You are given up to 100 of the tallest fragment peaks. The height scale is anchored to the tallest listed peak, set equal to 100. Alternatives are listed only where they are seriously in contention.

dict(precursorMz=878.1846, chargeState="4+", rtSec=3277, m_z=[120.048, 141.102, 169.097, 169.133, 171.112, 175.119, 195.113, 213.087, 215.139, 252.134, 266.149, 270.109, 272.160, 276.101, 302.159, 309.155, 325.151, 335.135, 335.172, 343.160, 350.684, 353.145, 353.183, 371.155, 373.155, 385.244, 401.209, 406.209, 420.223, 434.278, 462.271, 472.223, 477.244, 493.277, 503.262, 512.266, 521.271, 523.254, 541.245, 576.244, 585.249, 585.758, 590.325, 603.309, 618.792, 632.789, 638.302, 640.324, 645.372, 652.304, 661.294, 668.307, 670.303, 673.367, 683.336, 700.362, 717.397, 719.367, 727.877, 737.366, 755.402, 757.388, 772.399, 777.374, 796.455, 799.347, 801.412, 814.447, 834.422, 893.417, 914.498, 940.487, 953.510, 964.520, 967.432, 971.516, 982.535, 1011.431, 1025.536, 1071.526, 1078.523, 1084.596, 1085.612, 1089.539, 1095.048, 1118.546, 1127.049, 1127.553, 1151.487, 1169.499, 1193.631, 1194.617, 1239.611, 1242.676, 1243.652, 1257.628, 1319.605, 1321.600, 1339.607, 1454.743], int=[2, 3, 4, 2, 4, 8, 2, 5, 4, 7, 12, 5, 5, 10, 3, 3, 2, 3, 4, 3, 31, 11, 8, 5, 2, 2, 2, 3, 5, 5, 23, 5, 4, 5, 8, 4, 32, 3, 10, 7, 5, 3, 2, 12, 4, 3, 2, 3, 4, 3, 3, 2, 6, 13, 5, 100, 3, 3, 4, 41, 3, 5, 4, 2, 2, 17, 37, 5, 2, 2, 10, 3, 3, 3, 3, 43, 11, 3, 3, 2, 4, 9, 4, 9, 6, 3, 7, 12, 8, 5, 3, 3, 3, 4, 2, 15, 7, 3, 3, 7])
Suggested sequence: GAM[+15.9949]PPAPVPPGTPAPPGPATMM[+15.9949]PDGTLGLTPPTTER (weak); alternatively GAM[+15.9949]PPAPVPPGTPAPPGPATM[+15.9949]MPDGTLGLTPPTTER (weak)
The fragments leave the site open.
From protein: Non-POU domain-containing octamer-binding protein (Nono, Q99K48)
Protein positions: 401-436
Precursor neutral mass: 3508.709 Da
Fragment matches for the first candidate: y6 (700.362), y9 (971.516), b8 (737.366), y7 (801.412), int. PPGTPA (521.271), y6(2+) (350.684), int. PPAPV (462.271), b14 (1257.628), b8-CH4SO (673.367), y5 (603.309), y22(2+) isotope (1127.553), int. PPA (266.149), b6 (541.245), y8 (914.498), b3 (276.101), y10 (1084.596), b12 (1089.539), int. PPGT (353.183), y1 (175.119), y14 (1454.743), y22(2+) (1127.049), int. PPG (252.134), y22-CH4SO(2+) (1095.048), int. PDGT (371.155), int. GTL (272.160), int. PDG (270.109), int. PD (213.087), y6-NH3 (683.336), int. PAPPG (420.223), b6-CH4SO (477.244), int. PA (169.097), y12 (1242.676), int. LG (171.112), int. TL (215.139), y14(2+) (727.877), y21(2+) (1078.523), y5(2+) (302.159), b14-CH4SO (1193.631), int. PA-CO (141.102), y9-H2O (953.510), b14-H2O (1239.611), y22-NH3(2+) (1118.546), b12-CH4SO (1025.536), b5-CH4SO (406.209), b4-CH4SO (309.155), b12-H2O (1071.526), b7 (638.302), b4 (373.155), b9 (834.422), int. TLGL (385.244), int. PP (195.113), y7(2+) (401.209)

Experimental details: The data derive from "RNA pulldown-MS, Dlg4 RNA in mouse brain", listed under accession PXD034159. Taxonomy: Mus musculus. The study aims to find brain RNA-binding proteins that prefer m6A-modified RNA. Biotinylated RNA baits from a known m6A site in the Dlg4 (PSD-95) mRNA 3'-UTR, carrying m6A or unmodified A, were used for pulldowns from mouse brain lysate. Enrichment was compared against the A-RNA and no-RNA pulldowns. Conditions of this sample: material: brain lysate; extract: RNA pulldown eluate (biotin elution). Enzyme: trypsin. Measured on Q Exactive HF.